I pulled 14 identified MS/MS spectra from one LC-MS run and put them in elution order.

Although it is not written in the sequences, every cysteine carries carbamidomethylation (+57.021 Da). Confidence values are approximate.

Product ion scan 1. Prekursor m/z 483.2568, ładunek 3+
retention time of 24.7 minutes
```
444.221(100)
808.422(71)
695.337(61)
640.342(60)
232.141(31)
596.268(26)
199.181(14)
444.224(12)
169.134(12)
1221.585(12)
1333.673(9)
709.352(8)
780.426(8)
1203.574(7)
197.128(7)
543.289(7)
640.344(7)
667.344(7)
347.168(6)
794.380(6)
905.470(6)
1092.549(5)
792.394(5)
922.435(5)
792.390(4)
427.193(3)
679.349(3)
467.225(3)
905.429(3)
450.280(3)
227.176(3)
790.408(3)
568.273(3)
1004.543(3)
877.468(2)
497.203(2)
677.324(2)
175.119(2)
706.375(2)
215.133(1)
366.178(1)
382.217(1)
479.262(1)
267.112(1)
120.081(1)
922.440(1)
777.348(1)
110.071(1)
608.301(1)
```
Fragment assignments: y3 at 450.280; y5 at 679.349; y6 at 794.380; y7 at 922.440; y9 at 1092.549; y10 at 1221.585; b2 at 227.176; y6-NH3 at 777.348; y10-H2O at 1203.574; a2 at 199.181; imm. F at 120.081
Peptide candidates:
1. LIEGLQDNDFRK (prob. 0.90)
Precursor neutral mass: 1446.749 Da

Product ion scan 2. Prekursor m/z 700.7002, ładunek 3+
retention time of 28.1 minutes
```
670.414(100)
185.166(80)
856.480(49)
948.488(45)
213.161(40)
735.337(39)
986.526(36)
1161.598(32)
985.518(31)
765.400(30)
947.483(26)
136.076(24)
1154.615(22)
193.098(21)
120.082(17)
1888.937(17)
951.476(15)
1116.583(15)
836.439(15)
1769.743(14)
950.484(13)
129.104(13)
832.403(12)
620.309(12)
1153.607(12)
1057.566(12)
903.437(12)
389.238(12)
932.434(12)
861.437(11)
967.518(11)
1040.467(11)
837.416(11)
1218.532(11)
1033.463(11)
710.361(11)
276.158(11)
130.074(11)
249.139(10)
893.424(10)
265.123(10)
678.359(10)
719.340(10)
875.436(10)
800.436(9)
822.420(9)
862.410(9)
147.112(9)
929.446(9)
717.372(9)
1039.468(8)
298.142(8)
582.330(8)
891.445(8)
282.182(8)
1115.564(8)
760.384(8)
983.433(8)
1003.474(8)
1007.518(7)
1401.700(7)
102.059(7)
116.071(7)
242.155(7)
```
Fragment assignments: y1 at 147.112; y2 at 276.158; y3 at 389.238; y6 at 670.414; y8 at 856.480; y9 at 985.518; y11 at 1153.607; b2 at 213.161; b8 at 947.483; b10 at 1115.564; y1-H2O at 129.104; y9-H2O at 967.518; b3-H2O at 282.182; a2 at 185.166; imm. F at 120.082; y9+i at 986.526
Peptide candidates:
1. LVSQKFEDPAEGEPALIEK (prob. 0.90)
Protein: V-type proton ATPase catalytic subunit A (E5676_scaffold347G001870, A0A5A7UYQ9)
Precursor neutral mass: 2099.079 Da

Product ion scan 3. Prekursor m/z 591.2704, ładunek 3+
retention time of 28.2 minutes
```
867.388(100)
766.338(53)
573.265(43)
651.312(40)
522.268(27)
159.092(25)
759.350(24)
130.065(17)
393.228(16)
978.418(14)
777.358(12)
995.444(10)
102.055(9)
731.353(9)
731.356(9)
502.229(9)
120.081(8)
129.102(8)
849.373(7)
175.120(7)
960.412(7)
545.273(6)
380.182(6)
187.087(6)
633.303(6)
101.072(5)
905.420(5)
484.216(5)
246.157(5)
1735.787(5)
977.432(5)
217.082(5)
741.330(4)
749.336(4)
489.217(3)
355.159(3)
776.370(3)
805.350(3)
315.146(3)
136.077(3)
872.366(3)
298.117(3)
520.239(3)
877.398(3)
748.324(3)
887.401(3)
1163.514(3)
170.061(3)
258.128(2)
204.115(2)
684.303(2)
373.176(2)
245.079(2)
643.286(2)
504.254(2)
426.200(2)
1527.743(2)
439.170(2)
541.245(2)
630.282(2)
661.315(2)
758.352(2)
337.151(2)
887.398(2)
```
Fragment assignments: y1 at 175.120; y2 at 246.157; y3 at 393.228; y4 at 522.268; y5 at 651.312; y6 at 766.338; y7 at 867.388; y8 at 995.444; y12 at 1527.743; b2 at 245.079; b3 at 373.176; b3(2+) at 187.087; b4 at 520.239; b6 at 777.358; b7 at 905.420; y4-H2O at 504.254; y5-H2O at 633.303; y6-H2O at 748.324; y7-H2O at 849.373; y8-H2O at 977.432; y8-NH3 at 978.418; y8-H2O(2+) at 489.217; y9-H2O at 1163.514; b3-H2O at 355.159; b4-H2O at 502.229; b5-H2O at 573.265; b6-H2O at 759.350; b6-H2O(2+) at 380.182; b7-H2O at 887.401; a1 at 102.055; a2 at 217.082; internal WQ at 315.146; imm. Q at 101.072; imm. F at 120.081; imm. W at 159.092
Peptide candidates:
1. EDKFAWQTDEEFAR (prob. 0.99)
Precursor neutral mass: 1770.789 Da

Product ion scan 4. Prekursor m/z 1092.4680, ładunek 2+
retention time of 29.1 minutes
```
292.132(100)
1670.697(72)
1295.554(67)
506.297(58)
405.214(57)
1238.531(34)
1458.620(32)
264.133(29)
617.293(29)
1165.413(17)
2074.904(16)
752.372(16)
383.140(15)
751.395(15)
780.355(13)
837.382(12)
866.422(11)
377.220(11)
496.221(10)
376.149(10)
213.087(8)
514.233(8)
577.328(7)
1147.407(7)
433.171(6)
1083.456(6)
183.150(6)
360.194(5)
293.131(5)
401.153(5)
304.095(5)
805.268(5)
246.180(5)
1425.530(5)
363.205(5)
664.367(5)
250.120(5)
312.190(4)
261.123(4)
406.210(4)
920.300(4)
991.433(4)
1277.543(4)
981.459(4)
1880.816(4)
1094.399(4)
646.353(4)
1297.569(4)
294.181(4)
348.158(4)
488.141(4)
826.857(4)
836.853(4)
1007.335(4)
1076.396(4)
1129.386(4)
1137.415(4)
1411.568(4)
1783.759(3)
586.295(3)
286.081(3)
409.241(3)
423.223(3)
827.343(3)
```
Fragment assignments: y2 at 246.180; y3 at 409.241; y4 at 506.297; y5 at 577.328; y6 at 664.367; y7 at 751.395; y8 at 866.422; y9 at 981.459; y11 at 1238.531; y12 at 1295.554; y13 at 1458.620; y15 at 1670.697; y16 at 1783.759; y17 at 1880.816; y18(2+) at 991.433; b2 at 304.095; b3 at 401.153; b4 at 514.233; y6-H2O at 646.353; y12-H2O at 1277.543; y15-H2O(2+) at 826.857; y15-NH3(2+) at 827.343; b2-H2O at 286.081; b3-H2O at 383.140; b4-H2O at 496.221; precursor-H2O(2+) at 1083.456; internal PD at 213.087; internal PY at 261.123; internal TPL-H2O at 294.181; internal TPL at 312.190; internal PDY at 376.149; internal PLPD at 423.223; internal PDYG at 433.171; internal PCDD at 488.141
Peptide candidates:
1. (+42.01)-CTPLPDYGPCDDSSAPYVK (prob. 0.99)
Protein: Cysteine proteinase inhibitor 1 (E5676_scaffold202G002010, A0A5A7SH83)
Precursor neutral mass: 2182.921 Da

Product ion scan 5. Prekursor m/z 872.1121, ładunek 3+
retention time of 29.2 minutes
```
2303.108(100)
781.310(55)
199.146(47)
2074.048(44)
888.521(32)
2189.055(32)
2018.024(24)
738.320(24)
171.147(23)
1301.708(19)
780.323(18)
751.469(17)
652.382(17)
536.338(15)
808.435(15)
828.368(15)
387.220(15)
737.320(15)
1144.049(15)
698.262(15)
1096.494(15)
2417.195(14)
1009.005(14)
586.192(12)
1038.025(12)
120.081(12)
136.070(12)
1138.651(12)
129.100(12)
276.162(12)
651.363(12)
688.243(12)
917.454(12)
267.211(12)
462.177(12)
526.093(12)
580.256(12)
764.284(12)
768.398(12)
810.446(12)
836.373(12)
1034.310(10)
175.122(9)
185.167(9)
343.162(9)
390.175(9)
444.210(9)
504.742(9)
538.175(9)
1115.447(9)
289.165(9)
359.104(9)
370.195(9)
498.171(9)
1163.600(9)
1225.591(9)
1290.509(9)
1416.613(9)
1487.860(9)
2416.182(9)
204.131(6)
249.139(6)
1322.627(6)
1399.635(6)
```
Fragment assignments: y1 at 175.122; y3 at 289.165; y6 at 652.382; y7 at 751.469; y8 at 888.521; y10 at 1138.651; y11 at 1301.708; y11(2+) at 651.363; y14(2+) at 808.435; y18(2+) at 1009.005; y19 at 2074.048; y20 at 2189.055; y21 at 2303.108; y22 at 2416.182; b2 at 199.146; b21(2+) at 1163.600; a2 at 171.147; internal IND at 343.162; y22+i at 2417.195
Peptide candidates:
1. VVINDGPSGCQSVYHLHVHLLGGR (prob. 0.99)
Protein: 14 kDa zinc-binding protein (E5676_scaffold352G006060, A0A5A7UFH9)
Precursor neutral mass: 2613.314 Da

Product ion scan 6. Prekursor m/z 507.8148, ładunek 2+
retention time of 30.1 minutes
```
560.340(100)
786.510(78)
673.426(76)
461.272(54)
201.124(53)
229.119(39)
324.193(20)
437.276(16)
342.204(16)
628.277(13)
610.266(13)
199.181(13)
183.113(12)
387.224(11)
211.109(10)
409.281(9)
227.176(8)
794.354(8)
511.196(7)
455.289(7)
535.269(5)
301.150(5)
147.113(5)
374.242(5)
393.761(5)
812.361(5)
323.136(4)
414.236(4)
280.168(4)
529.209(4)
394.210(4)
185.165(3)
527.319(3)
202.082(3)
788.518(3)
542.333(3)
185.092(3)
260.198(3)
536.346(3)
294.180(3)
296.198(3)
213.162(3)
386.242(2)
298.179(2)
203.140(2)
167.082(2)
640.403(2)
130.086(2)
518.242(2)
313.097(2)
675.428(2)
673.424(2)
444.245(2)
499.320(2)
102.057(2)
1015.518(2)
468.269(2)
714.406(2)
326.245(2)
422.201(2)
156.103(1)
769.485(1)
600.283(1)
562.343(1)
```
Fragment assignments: y1 at 147.113; y2 at 260.198; y3 at 374.242; y4 at 461.272; y5 at 560.340; y6 at 673.424; y7 at 786.510; y7(2+) at 393.761; b2 at 229.119; b3 at 342.204; b4 at 455.289; y1-NH3 at 130.086; y4-NH3 at 444.245; y5-H2O at 542.333; y7-NH3 at 769.485; b2-H2O at 211.109; b3-H2O at 324.193; b4-H2O at 437.276; b5-H2O at 536.346; a1 at 102.057; a2 at 201.124; internal VL-CO at 185.165; internal LL-CO at 199.181; internal SN at 202.082; internal VL at 213.162; internal LL at 227.176; internal VSN at 301.150; internal VLL at 326.245; internal LVSN at 414.236
Peptide candidates:
1. EVLLVSNIK (prob. 0.99)
Protein: mannosyl-glycoprotein endo-beta-N-acetylglucosaminidase (E5676_scaffold529G00270, A0A5A7SX49)
Precursor neutral mass: 1013.615 Da

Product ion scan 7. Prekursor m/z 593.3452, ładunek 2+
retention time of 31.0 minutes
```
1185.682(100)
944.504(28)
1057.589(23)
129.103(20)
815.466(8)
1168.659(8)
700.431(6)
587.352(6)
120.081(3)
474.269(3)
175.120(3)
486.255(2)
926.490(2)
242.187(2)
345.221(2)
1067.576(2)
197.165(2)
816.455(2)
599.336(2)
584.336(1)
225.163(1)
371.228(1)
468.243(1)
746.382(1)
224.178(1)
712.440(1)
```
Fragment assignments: y1 at 175.120; y3 at 345.221; y4 at 474.269; y5 at 587.352; y6 at 700.431; y7 at 815.466; y8 at 944.504; y9 at 1057.589; b2 at 242.187; b3 at 371.228; b4 at 486.255; b5 at 599.336; y8-H2O at 926.490; b2-H2O at 224.178; b2-NH3 at 225.163; b4-H2O at 468.243; precursor-H2O(2+) at 584.336; precursor at 1185.682
Peptide candidates:
1. KLEDLLEVAR (prob. 0.99)
Precursor neutral mass: 1184.676 Da

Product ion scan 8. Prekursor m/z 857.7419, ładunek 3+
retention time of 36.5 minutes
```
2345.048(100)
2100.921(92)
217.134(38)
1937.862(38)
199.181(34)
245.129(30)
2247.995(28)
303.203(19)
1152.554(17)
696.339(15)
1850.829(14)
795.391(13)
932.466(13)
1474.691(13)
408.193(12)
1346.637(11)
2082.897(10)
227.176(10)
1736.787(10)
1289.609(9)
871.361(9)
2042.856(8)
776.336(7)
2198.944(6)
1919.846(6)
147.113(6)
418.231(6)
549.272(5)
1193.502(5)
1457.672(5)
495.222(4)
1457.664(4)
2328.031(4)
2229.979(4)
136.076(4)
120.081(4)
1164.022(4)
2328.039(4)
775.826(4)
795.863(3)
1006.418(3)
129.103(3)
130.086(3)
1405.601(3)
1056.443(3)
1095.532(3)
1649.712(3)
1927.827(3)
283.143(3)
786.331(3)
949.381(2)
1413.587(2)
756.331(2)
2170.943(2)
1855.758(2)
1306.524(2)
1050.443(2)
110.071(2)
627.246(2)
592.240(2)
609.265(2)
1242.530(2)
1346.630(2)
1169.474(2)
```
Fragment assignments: y1 at 147.113; y3 at 303.203; y4 at 418.231; y5 at 549.272; y6 at 696.339; y8 at 932.466; y9 at 1095.532; y10 at 1152.554; y11 at 1289.609; y12 at 1346.630; y13 at 1474.691; y15 at 1736.787; y16 at 1850.829; y17 at 1937.862; y18 at 2100.921; y19 at 2247.995; y20 at 2345.048; b2 at 227.176; y1-H2O at 129.103; y1-NH3 at 130.086; y13-NH3 at 1457.664; y17-H2O at 1919.846; y18-H2O at 2082.897; y19-H2O at 2229.979; y20-NH3 at 2328.031; y20-H2O(2+) at 1164.022; a2 at 199.181; internal PF-CO at 217.134; internal PF at 245.129; internal PFY at 408.193; internal PFYS at 495.222; internal PFYSN at 609.265; internal PFYSNF at 756.331; imm. H at 110.071; imm. F at 120.081; imm. Y at 136.076
Peptide candidates:
1. LIPFYSNFDQGHGYHVFMDGVK (prob. 0.99)
Protein: mannosyl-glycoprotein endo-beta-N-acetylglucosaminidase (E5676_scaffold529G00270, A0A5A7SX49)
Precursor neutral mass: 2570.204 Da

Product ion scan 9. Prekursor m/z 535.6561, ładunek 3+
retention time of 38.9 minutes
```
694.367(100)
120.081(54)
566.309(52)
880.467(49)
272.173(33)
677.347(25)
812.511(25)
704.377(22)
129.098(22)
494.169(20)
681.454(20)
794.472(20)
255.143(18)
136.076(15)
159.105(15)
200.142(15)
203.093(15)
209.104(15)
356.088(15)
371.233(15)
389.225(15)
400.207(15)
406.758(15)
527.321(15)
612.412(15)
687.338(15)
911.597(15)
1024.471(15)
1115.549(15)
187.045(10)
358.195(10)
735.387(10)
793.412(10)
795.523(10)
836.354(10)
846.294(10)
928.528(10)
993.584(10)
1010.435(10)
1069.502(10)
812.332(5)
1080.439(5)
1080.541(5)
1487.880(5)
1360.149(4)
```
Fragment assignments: y2 at 272.173; y4 at 566.309; y5 at 694.367; y7 at 880.467; b6 at 612.412; b8 at 812.511; b8(2+) at 406.758; b9 at 911.597; y2-NH3 at 255.143; y5-NH3 at 677.347; imm. F at 120.081
Peptide candidates:
1. IKASVILSVQFFPR (prob. 0.90)
Protein: soluble epoxide hydrolase (E5676_scaffold655G001190, A0A5A7TNE2)
Precursor neutral mass: 1603.946 Da

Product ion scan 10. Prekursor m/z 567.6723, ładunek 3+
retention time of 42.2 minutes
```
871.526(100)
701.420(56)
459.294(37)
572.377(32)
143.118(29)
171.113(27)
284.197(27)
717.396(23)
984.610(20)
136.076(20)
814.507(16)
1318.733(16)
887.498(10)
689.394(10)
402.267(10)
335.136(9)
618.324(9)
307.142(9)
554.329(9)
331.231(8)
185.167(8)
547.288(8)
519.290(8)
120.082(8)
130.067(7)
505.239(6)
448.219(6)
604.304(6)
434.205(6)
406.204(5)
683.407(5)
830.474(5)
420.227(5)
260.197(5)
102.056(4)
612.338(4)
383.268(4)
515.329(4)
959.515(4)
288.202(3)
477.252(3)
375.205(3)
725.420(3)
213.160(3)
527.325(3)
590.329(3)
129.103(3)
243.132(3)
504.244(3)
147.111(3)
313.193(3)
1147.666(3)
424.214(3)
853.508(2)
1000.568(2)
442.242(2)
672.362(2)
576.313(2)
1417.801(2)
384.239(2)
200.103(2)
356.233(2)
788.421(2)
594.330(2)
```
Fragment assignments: y1 at 147.111; y2 at 260.197; y3 at 331.231; y4 at 402.267; y5 at 459.294; y6 at 572.377; y7 at 701.420; y8 at 814.507; y9 at 871.526; y10 at 984.610; y11 at 1147.666; y14 at 1318.733; y15 at 1417.801; b2 at 171.113; b3 at 284.197; b4 at 383.268; b7 at 554.329; b8 at 717.396; b9 at 830.474; b10 at 887.498; b11 at 1000.568; y1-H2O at 129.103; y7-H2O at 683.407; y9-H2O at 853.508; y12-NH3(2+) at 594.330; a2 at 143.118; a8 at 689.394; internal VI-CO at 185.167; internal GAA at 200.103; internal VI at 213.160; internal LE at 243.132; internal GGGY at 335.136; imm. E at 102.056; imm. Y at 136.076
Peptide candidates:
1. AVIVGGGYIGLELGAALK (prob. 0.99)
Protein: monodehydroascorbate reductase (NADH) (E5676_scaffold352G003660, A0A5D3DNM4)
Precursor neutral mass: 1699.995 Da

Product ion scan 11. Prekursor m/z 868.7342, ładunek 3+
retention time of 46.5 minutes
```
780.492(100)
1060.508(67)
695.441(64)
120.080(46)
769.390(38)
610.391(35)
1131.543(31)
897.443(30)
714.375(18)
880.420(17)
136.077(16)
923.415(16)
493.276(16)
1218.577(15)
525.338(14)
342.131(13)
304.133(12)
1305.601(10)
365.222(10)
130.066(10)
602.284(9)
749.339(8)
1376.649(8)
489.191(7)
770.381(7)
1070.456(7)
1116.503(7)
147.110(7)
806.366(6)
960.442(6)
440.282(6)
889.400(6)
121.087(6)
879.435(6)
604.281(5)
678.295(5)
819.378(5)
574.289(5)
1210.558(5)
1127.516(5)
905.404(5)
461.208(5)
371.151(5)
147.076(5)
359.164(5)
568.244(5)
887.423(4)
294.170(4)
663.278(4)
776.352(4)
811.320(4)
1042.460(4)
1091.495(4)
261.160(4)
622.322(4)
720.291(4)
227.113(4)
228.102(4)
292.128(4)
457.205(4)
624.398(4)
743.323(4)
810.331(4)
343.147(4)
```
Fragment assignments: y1 at 147.110; y3 at 365.222; y5 at 493.276; y6 at 622.322; y7 at 769.390; y8 at 897.443; y9 at 1060.508; y10 at 1131.543; y11 at 1218.577; y12 at 1305.601; y13 at 1376.649; b7 at 810.331; b8 at 923.415; b10 at 1127.516; y8-H2O at 879.435; y8-NH3 at 880.420; b3-H2O at 304.133; b8-H2O at 905.404; b11-H2O at 1210.558; a2 at 147.076; internal FL at 261.160; internal YQ at 292.128; internal PED at 342.131; internal YQFE at 568.244; internal PEDFL at 602.284; imm. F at 120.080; imm. Y at 136.077
Peptide candidates:
1. SSFPEDFLFGTASSAYQFEGAAFK (prob. 0.99)
Protein: Beta-glucosidase 24-like isoform X1 (E5676_scaffold352G007020, A0A5D3DQK2)
Precursor neutral mass: 2603.181 Da

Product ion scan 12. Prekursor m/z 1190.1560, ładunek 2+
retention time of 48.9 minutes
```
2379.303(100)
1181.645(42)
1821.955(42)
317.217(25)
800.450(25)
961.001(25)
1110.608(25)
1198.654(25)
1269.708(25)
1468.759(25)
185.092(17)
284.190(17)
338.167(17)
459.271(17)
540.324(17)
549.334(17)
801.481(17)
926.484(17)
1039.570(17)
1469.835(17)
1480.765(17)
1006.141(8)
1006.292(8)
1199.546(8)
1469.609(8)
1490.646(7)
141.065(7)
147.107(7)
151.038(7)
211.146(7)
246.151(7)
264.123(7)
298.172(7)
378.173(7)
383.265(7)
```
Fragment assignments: y3 at 317.217; y9 at 800.450; y14 at 1269.708; b2 at 211.146; b3 at 298.172; b10 at 1039.570; b11 at 1110.608; b12 at 1181.645; b15 at 1480.765; b19 at 1821.955; b6-H2O at 549.334; precursor at 2379.303
Peptide candidates:
1. IPSVGLGTWQAAEGLVGNAVAAAVK (prob. 0.90)
Precursor neutral mass: 2378.297 Da

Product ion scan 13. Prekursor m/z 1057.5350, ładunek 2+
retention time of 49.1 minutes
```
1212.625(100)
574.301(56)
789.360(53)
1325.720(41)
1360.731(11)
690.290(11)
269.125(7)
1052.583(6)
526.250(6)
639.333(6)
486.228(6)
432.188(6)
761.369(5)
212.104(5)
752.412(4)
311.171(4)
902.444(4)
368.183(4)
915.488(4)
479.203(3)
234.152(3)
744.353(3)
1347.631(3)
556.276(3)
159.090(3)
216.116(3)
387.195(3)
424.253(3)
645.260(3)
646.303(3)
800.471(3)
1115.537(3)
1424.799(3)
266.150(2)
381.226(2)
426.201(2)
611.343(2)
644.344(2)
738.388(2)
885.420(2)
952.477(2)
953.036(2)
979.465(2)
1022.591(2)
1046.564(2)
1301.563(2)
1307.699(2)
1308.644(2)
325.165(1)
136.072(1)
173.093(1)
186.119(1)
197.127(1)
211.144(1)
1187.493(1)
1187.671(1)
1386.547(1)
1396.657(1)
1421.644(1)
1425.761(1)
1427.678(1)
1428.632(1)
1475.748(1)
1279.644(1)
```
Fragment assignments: y5 at 574.301; y7 at 800.471; y8 at 915.488; y11 at 1212.625; y12 at 1325.720; y13 at 1424.799; b6 at 690.290; b7 at 789.360; b8 at 902.444; b13 at 1427.678; y12-H2O at 1307.699; b8-NH3 at 885.420; a7 at 761.369; internal LP at 211.144; internal PN at 212.104; internal GPN at 269.125; internal PNV at 311.171; internal YGPN at 432.188; internal PAEDL at 526.250; internal PAEDLL at 639.333; imm. W at 159.090
Peptide candidates:
1. (-17.03)-QFYGPNVLPAEDLLPGWSK (prob. 0.90)
Precursor neutral mass: 2113.055 Da

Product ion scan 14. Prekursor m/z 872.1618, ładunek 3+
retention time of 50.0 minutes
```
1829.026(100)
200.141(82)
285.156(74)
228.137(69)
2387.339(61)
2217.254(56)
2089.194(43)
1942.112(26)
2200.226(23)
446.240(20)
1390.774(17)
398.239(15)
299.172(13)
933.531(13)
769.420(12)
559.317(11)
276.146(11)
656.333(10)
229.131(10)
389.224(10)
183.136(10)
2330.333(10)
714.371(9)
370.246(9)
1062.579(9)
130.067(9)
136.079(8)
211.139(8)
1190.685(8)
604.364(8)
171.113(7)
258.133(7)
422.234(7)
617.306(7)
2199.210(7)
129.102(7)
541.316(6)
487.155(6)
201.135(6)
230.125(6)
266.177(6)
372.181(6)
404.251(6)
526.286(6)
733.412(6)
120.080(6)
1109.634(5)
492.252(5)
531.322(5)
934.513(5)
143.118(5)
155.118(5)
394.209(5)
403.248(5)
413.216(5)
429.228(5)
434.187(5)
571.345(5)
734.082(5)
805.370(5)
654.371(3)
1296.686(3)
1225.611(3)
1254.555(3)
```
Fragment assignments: y3 at 404.251; y5 at 604.364; y6 at 733.412; y8 at 933.531; y9 at 1062.579; y10 at 1190.685; y12 at 1390.774; y16 at 1829.026; y17 at 1942.112; y18 at 2089.194; y19 at 2217.254; y20 at 2330.333; y21 at 2387.339; b2 at 228.137; b3 at 285.156; b4 at 398.239; y1-H2O at 129.102; y2-NH3(2+) at 130.067; y19-H2O at 2199.210; y19-NH3 at 2200.226; b6-NH3 at 656.333; b7-NH3 at 769.420; a2 at 200.141; a4 at 370.246; internal LG-CO at 143.118; internal LG at 171.113; internal GIQ at 299.172; internal GIQF at 446.240; internal PLVES at 526.286; imm. F at 120.080
Peptide candidates:
1. NLGIQFIPLVESLKETVESLKEK (prob. 0.99)
Precursor neutral mass: 2613.464 Da

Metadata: Sample source (organism): Cucumis melo var. momordica. The enzyme used for digestion was trypsin. These spectra were measured on TripleTOF 5600.